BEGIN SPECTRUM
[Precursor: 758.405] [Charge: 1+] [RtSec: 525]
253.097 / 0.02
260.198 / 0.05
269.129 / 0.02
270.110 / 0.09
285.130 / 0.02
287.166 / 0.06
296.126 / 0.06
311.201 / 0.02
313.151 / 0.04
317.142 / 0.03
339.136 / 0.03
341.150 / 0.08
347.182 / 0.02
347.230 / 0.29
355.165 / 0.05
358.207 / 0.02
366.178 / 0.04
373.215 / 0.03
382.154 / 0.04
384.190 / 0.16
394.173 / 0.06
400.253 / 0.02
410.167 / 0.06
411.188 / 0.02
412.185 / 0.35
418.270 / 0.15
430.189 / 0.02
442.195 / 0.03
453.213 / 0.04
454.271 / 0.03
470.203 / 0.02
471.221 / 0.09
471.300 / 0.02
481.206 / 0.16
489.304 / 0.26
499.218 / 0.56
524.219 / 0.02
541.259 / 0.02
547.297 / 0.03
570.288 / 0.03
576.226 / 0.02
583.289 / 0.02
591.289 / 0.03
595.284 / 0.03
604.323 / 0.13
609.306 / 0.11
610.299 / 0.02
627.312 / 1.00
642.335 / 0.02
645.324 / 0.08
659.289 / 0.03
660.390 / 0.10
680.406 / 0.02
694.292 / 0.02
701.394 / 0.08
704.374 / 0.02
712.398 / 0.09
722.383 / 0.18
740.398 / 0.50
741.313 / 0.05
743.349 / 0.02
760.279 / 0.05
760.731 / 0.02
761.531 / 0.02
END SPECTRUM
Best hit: GPDAASKL (confident, 99%)
Modified residues: none
Formula: C32H55N9O12
Theoretical neutral mass: 757.3970 Da
Explained intensity: 72%
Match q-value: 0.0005
Protein: 26S proteasome regulatory subunit 4 (PSMC1, P62191)
Organism: Homo sapiens
Neutral mass: 757.398 Da
Order not shown by the fragments: P2-D3
Annotated peaks: 260.198 [y2], 347.230 [y3], 418.270 [y4], 489.304 [y5], 701.394 [y7], 270.110 [b3], 341.150 [b4], 412.185 [b5], 499.218 [b6], 627.312 [b7], 400.253 [y4-H2O], 471.300 [y5-H2O], 394.173 [b5-H2O], 481.206 [b6-H2O], 609.306 [b7-H2O], 313.151 [a4], 384.190 [a5], 471.221 [a6], 740.398 [p-H2O], 355.165 [int PDAA], 358.207 [int AASK], 442.195 [int PDAAS], 570.288 [int PDAASK], 610.299 [b7-H2O M+1]

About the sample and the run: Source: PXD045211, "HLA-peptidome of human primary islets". Derived from Homo sapiens. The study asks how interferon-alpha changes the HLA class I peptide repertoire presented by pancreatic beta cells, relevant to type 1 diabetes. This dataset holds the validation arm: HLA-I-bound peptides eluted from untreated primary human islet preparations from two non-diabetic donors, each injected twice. Sample details: material: pancreatic islets; clinical group: non-diabetic donor; treatment: none (untreated); extract: HLA class I-bound peptides (W6/32 immunoprecipitation). Undigested sample; no protease applied. Instrument = timsTOF SCP.